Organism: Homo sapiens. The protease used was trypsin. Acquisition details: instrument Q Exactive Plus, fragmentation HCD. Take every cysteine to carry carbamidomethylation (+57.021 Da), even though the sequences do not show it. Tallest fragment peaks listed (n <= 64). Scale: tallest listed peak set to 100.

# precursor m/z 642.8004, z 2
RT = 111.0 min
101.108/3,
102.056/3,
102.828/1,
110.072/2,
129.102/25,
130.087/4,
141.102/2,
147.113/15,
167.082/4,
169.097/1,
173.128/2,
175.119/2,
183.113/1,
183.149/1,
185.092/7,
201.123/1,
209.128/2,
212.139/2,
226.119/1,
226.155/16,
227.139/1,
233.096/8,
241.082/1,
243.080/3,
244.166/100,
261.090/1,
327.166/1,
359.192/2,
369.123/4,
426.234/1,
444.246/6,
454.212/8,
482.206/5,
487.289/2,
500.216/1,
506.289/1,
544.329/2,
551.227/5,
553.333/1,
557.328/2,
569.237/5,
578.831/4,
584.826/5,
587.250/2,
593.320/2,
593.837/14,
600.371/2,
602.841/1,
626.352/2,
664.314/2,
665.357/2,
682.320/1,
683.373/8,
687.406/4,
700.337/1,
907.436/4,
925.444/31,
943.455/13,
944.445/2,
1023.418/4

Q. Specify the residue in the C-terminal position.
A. The residue is lysine (K).

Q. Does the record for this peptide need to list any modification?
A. Yes. Modification list: phosphorylation on S4.

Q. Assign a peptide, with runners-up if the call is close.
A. EMGS[Phospho]LSIKDPK
Estimated confidence: strong, 95%

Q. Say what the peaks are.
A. 101.108 = imm(K), 102.056 = a(1)+, 129.102 = y(1)-H2O+, 130.087 = y(1)-NH3+, 147.113 = y(1)+, 173.128 = int(LS-CO), 183.113 = int(LS-H2O), 201.123 = int(LS), 226.155 = y(2)-H2O+, 227.139 = y(2)-NH3+, 233.096 = a(2)+, 243.080 = b(2)-H2O+, 244.166 = y(2)+, 261.090 = b(2)+, 359.192 = y(3)+, 444.246 = int(SIKD), 487.289 = y(4)+, 500.216 = b(5)-H3PO4+, 587.250 = b(6)-H3PO4+, 600.371 = y(5)+, 687.406 = y(6)+, 700.337 = b(7)-H3PO4+, 943.455 = b(9)-H3PO4+, 1023.418 = b(9)-H2O+